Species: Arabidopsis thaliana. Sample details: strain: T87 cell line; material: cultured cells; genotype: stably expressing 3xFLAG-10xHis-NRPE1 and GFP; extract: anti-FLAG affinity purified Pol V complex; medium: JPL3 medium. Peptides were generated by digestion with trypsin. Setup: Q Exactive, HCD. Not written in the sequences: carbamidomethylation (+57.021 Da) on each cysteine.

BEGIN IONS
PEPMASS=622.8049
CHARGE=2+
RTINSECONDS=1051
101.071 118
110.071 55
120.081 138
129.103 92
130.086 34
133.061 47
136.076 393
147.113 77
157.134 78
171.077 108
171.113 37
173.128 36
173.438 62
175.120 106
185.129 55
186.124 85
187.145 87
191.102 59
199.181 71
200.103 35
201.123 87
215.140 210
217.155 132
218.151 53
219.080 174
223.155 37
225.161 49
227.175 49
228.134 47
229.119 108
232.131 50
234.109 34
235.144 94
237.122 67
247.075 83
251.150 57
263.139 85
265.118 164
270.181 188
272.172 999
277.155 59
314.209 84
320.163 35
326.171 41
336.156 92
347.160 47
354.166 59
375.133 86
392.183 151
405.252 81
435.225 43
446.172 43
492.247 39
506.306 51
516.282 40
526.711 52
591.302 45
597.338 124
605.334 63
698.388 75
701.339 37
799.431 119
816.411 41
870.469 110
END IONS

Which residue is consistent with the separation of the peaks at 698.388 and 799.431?
Observed 101.043, residue mass 101.048, matched to threonine (T).

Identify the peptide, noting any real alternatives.
DMQATTPIDPR
Match probability: 99%

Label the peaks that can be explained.
mz,ion
101.071,imm. Q
175.120,y1
219.080,a2
247.075,b2
272.172,y2
326.171,internal PID
375.133,b3
446.172,b4
597.338,y5
698.388,y6
799.431,y7
870.469,y8

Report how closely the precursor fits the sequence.
Error in ppm: +6.9 (calculated m/z 622.8006).

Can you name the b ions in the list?
b2, b3 and b4.

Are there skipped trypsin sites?
It has none.